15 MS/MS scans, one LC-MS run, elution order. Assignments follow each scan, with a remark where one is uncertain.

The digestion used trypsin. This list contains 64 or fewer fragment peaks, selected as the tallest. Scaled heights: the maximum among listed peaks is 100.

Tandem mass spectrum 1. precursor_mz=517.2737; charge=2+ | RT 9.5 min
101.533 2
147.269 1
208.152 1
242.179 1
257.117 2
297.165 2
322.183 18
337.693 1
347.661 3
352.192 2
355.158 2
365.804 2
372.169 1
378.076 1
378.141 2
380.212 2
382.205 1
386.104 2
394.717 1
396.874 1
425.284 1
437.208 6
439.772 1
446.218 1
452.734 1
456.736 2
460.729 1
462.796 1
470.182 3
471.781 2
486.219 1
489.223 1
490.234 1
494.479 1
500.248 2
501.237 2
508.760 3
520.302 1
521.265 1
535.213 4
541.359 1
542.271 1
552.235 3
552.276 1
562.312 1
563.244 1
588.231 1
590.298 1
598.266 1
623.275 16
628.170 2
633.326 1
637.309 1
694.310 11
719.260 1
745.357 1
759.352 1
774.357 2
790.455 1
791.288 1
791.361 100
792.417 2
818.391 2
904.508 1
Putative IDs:
1) LKPAADDFR at M+1	almost certain, 99%
Calculated mass: 1031.5400 Da
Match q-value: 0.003
Peak annotations: 791.361 y(7), 322.183 y(2), 623.275 y(5), 694.310 y(6), 437.208 y(3), 535.213 y(4)-NH3, 347.661 y(6)(2+), 552.235 y(4), 470.182 PAADD internal, 355.158 PAAD internal, 242.179 b(2)

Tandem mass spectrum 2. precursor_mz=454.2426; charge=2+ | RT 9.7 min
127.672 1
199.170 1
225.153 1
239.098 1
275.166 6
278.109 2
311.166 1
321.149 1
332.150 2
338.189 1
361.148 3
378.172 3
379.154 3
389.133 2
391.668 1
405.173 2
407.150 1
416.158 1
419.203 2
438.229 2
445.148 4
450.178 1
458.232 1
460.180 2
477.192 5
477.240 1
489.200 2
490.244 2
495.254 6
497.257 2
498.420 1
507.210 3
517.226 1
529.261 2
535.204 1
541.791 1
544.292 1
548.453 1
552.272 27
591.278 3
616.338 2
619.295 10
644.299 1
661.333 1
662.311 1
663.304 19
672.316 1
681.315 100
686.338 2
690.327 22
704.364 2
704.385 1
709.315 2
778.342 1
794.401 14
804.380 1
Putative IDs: not identified

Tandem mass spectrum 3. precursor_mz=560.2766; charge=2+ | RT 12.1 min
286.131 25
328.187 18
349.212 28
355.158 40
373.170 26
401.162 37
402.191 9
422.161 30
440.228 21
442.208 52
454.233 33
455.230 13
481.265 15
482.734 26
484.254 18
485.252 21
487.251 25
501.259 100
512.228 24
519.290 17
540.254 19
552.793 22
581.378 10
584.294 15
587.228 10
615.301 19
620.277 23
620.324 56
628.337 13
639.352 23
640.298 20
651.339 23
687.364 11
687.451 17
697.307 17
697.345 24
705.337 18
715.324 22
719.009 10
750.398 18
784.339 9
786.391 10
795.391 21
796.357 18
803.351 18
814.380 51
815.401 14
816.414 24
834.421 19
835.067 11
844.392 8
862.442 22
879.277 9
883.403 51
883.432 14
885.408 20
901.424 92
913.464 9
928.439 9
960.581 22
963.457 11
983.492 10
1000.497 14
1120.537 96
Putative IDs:
1) VGEDVKDASVT	almost certain, 99%
Calculated mass: 1118.5455 Da
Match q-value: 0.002
Specificity: one end was not made by the enzyme
Peak annotations: 901.424 b(9), 620.324 y(6), 442.208 b(9)-H2O(2+), 814.380 b(8), 883.403 b(9)-H2O, 401.162 b(4), 373.170 a(4), 816.414 y(8)-H2O, 834.421 y(8), 1000.497 b(10), 628.337 b(6), 963.457 y(9)

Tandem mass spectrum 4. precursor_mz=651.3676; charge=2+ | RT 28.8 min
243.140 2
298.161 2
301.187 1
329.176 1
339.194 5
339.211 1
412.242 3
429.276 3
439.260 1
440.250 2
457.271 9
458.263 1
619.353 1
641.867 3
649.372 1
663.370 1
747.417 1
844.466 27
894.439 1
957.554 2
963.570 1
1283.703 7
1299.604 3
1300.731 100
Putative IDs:
1) KNTLPGAMVLTR at M+1	highly likely, 90%
Calculated mass: 1299.7333 Da
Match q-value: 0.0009
Peak annotations: 1300.731 p, 844.466 y(8), 457.271 b(4), 429.276 a(4), 641.867 p-H2O(2+), 957.554 y(9), 440.250 b(4)-NH3, 243.140 b(2), 747.417 y(7), 619.353 y(5), 329.176 NTL internal, 439.260 b(4)-H2O

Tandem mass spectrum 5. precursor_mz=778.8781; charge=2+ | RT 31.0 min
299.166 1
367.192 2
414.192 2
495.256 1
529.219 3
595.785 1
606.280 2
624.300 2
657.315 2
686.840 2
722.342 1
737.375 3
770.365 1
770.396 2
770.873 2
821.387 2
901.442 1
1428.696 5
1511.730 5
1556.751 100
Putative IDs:
1) [Carbamidomethyl]-AGIDDKYLEQYGK	more likely than not, 70%
2) another sequence or form	less likely, 30%
Peak annotations: 1556.751 p, 1428.696 y(12), 737.375 y(6), 529.219 b(5), 624.300 y(5), 367.192 y(3), 414.192 b(4), 657.315 b(6), 606.280 y(5)-H2O, 595.785 b(10)(2+), 495.256 y(4), 770.365 p-NH3(2+), 299.166 b(3)

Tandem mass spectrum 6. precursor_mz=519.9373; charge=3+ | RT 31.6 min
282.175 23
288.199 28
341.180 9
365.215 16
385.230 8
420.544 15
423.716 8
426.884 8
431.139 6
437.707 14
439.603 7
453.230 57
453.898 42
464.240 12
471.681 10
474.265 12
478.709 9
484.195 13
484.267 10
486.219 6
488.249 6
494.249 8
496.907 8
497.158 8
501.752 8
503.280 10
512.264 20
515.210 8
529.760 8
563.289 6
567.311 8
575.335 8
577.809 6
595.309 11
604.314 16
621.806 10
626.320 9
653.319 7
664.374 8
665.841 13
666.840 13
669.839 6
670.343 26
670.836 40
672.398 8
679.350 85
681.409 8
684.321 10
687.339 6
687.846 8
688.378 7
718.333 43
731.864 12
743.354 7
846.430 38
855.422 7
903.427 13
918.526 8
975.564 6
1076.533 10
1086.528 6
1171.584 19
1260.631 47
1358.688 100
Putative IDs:
1) SLPALTEKDEADLR	almost certain, 99%
Calculated mass: 1556.8046 Da
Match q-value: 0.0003
Specificity: one end was not made by the enzyme
Peak annotations: 679.350 y(12)(2+), 1260.631 y(11), 718.333 y(6), 670.836 y(12)-NH3(2+), 846.430 y(7), 288.199 y(2), 670.343 y(12)-H2O(2+), 1171.584 y(10)-H2O, 474.265 y(4), 595.309 y(10)(2+), 1076.533 y(9), 423.716 y(7)(2+), 529.760 y(9)-H2O(2+), 488.249 y(8)(2+), 431.139 DEAD internal

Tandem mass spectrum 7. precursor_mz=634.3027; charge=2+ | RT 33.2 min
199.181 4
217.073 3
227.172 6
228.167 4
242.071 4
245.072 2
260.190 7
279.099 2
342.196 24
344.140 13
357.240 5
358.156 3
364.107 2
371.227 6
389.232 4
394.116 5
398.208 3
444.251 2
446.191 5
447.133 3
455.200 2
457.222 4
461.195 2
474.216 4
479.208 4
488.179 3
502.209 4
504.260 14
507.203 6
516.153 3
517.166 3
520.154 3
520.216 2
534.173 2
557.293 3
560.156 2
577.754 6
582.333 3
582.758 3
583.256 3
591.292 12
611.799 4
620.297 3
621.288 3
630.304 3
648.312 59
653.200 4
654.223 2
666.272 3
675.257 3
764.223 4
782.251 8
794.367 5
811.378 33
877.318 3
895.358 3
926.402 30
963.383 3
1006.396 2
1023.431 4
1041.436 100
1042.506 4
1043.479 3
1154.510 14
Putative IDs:
1) IIDDDELKER plus a sodium ion in place of a proton (+21.982 Da), site not determined	about even, 40%
2) another sequence or form	about even, 60%
Peak annotations: 1041.436 y(8), 811.378 y(6), 926.402 y(7), 342.196 b(3), 1154.510 y(9), 344.140 IDD internal, 227.172 b(2), 577.754 y(9)(2+), 457.222 b(4), 474.216 b(8)-NH3(2+)

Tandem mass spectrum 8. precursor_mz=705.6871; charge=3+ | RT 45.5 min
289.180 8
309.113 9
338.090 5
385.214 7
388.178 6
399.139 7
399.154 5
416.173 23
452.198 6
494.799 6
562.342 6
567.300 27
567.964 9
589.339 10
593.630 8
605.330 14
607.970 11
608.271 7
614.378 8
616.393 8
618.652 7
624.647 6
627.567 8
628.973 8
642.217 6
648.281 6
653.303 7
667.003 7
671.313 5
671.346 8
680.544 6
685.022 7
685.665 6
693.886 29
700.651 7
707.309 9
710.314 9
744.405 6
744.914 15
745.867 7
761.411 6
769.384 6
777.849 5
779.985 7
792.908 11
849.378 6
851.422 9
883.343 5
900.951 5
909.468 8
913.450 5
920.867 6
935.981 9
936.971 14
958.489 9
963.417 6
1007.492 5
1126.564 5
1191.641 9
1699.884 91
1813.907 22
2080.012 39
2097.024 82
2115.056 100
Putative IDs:
1) AETNPDTPVSDVQFPLKEK	about even, 55%
2) another sequence or form	about even, 45%
Peak annotations: 2115.056 p, 1699.884 y(15), 693.886 y(12)(2+), 416.173 b(4), 1813.907 y(16), 792.908 y(14)-H2O(2+), 614.378 y(5), 494.799 y(8)(2+), 388.178 a(4), 744.405 y(13)(2+), 399.154 b(4)-NH3

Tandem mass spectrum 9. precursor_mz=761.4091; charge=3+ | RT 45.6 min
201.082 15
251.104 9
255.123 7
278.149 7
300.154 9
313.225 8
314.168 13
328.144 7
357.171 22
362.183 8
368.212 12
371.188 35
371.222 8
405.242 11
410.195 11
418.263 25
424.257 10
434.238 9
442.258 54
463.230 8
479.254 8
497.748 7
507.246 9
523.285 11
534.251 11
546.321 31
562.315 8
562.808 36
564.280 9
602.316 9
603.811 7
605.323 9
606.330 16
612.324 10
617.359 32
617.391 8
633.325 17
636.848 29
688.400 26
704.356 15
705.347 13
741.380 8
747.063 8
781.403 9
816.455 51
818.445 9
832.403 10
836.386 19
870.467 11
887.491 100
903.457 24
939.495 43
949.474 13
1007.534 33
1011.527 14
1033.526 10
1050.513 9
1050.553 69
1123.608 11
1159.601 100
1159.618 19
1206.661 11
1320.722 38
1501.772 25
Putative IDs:
1) [Carbamidomethyl]-TPDKLQQAALPLLSNAEC[Carbamidomethyl]KK	less likely, 20%
2) TPD[Carbamidomethyl]KLQQAALPLLSNAEC[Carbamidomethyl]KK	less likely, 5%
3) another sequence or form	more likely than not, 75%
Peak annotations (top candidate): 939.495 b(8), 636.848 y(11)(2+), 1159.618 y(10), 836.386 y(7), 949.474 y(8), 410.195 y(7)-NH3(2+), 1123.608 b(10), 612.324 b(5), 602.316 b(11)-NH3(2+), 564.280 y(4), 362.183 b(6)-NH3(2+), 562.315 b(10)(2+)

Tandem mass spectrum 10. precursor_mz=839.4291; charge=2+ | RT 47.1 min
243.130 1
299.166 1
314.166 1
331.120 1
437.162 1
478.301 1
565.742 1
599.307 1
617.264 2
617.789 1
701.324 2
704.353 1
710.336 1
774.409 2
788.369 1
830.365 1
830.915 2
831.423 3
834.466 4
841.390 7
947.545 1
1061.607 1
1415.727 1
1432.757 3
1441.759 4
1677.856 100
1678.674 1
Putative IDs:
1) MNKDQNLINEFAIK	highly likely, 90%
Calculated mass: 1676.8556 Da
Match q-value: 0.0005
Specificity: one end was not made by the enzyme
Peak annotations: 1677.856 p, 834.466 y(7), 1432.757 y(12), 831.423 p-NH3(2+) 13C, 617.264 b(5), 830.915 p-NH3(2+), 701.324 b(12)-NH3(2+), 1061.607 y(9), 1415.727 y(12)-NH3, 704.353 y(6)-NH3, 947.545 y(8), 478.301 y(4)

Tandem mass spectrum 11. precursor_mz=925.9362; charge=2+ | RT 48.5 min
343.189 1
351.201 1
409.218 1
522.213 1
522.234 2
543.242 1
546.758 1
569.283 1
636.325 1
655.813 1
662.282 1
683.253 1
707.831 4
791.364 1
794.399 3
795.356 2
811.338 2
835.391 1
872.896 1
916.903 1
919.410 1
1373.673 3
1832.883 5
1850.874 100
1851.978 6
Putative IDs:
1) TYDSTDKVLFSADGFGK	about even, 60%
2) another sequence or form	about even, 40%
Peak annotations: 1850.874 p, 811.338 b(7), 351.201 y(3), 655.813 b(12)-H2O(2+), 683.253 b(6)

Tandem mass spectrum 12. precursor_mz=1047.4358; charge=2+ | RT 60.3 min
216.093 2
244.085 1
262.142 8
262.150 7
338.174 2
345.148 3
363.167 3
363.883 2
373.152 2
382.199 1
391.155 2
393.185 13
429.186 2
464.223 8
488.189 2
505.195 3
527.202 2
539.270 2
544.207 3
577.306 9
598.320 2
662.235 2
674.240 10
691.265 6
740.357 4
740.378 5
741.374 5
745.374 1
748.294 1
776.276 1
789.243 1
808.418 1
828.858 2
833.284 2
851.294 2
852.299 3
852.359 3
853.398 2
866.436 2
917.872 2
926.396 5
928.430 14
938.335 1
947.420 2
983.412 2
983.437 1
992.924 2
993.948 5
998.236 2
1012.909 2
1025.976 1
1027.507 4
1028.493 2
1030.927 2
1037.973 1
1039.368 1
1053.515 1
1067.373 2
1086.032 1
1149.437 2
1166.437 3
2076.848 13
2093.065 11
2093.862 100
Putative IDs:
1) [Carbamyl]-ANFEGEC[Carbamidomethyl]SEVGMYLAM[Oxidation]AR	more likely than not, 80%
2) another sequence or form	less likely, 20%
Peak annotations: 2093.862 p, 928.430 y(8), 393.185 y(3), 674.240 b(6)-NH3, 577.306 y(5), 464.223 y(4), 691.265 b(6), 740.378 y(6), 1027.507 y(9), 544.207 b(5)-H2O, 505.195 b(4), 1166.437 b(10), 851.294 b(7), 833.284 b(7)-H2O, 1067.373 b(9), 1149.437 b(10)-NH3, 938.335 b(8), 1039.368 a(9)

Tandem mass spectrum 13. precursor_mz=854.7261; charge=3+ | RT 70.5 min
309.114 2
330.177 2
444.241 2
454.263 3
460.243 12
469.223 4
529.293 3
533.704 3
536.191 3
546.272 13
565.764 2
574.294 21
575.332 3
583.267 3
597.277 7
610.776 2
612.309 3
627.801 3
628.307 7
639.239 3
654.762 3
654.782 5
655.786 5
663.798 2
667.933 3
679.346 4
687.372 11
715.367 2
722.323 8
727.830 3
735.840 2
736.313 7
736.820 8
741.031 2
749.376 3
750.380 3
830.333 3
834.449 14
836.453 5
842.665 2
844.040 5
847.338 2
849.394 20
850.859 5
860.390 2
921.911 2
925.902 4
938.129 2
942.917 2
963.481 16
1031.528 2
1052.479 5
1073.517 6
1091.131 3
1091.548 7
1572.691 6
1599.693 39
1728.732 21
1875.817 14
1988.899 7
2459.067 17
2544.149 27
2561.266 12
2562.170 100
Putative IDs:
1) FSLDSKAPSMEDYQAFLD[Carbamidomethyl]GEVR	less likely, 35%
2) another sequence or form	more likely than not, 65%
Peak annotations: 2562.170 p, 1599.693 b(14), 963.481 y(8), 546.272 y(9)(2+), 460.243 y(4), 736.820 b(13)(2+) 13C, 1091.548 y(9), 597.277 b(11)(2+), 736.313 b(13)(2+), 1073.517 y(9)-H2O, 654.782 b(12)(2+), 627.801 y(10)(2+), 536.191 EDYQ internal, 749.376 b(7), 942.917 y(16)(2+), 330.177 b(3)-H2O, 444.241 LDSK internal

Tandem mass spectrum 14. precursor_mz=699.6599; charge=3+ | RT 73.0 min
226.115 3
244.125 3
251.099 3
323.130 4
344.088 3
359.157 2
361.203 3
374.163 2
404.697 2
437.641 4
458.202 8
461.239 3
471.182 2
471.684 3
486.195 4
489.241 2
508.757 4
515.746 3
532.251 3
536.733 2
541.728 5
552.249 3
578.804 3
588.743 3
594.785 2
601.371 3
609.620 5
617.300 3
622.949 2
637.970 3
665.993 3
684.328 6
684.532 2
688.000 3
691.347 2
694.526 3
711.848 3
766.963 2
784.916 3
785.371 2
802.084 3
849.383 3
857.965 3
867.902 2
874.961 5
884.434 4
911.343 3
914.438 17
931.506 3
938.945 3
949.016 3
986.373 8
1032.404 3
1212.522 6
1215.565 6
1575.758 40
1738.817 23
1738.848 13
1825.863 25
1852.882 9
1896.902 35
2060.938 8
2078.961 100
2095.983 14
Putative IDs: no confident match

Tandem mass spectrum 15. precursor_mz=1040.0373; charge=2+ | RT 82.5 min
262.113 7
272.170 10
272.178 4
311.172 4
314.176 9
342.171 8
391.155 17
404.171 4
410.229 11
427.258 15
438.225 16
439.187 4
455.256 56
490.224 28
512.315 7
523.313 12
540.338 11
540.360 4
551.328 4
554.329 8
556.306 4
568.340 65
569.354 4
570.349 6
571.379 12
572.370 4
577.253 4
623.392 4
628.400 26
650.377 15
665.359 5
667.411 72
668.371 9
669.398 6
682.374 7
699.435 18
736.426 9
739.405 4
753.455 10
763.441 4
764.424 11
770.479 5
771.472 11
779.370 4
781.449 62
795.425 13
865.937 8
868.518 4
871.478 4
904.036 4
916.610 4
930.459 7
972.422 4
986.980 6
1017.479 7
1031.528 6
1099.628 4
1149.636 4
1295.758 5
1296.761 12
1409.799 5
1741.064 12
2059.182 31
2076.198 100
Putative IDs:
1) NFEVPTELPGVDPAILDPR	less likely, 30%
2) another sequence or form	more likely than not, 70%
Peak annotations: 781.449 y(7), 490.224 b(4), 391.155 b(3), 795.425 y(15)(2+), 764.424 y(7)-NH3, 272.170 y(2), 262.113 b(2), 930.459 b(8), 1031.528 p-NH3(2+), 1149.636 y(11), 763.441 y(7)-H2O